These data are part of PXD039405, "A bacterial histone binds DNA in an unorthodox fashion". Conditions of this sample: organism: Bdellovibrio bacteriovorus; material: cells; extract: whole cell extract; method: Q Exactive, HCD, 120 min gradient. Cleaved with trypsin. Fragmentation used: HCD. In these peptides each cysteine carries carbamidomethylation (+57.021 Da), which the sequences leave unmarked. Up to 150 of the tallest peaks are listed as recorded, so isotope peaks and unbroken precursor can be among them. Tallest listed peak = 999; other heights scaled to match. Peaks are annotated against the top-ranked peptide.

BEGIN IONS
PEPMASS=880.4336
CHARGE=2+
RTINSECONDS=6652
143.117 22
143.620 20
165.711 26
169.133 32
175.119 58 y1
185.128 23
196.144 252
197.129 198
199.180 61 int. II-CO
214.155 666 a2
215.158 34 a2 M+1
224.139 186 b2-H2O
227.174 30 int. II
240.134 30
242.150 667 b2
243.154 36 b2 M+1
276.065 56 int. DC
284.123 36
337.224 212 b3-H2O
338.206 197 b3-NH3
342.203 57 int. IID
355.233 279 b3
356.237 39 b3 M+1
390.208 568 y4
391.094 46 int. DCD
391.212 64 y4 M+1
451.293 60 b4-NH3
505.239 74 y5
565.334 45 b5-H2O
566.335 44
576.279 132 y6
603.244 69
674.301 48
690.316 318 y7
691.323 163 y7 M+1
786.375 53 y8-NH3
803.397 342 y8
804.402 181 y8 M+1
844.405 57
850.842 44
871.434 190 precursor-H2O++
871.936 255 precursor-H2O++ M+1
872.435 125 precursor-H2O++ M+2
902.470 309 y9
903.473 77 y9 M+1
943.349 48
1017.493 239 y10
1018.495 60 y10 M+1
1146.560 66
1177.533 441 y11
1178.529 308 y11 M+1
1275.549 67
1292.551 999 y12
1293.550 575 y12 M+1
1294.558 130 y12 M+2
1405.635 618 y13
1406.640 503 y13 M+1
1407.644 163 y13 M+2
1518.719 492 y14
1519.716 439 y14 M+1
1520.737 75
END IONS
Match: QIIIDCDVLNADGGTR, 99%
Mods: only the fixed ones
Elemental formula: C72H122N22O27S
Theoretical neutral mass: 1758.8570 Da
Precursor mass error: -2.5 ppm
Bond coverage: 12 of 15
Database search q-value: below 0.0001
Organism: Bdellovibrio bacteriovorus
Measured neutral mass: 1758.853 Da
Order not fixed by the main ion series: Q1-I2, G13-T15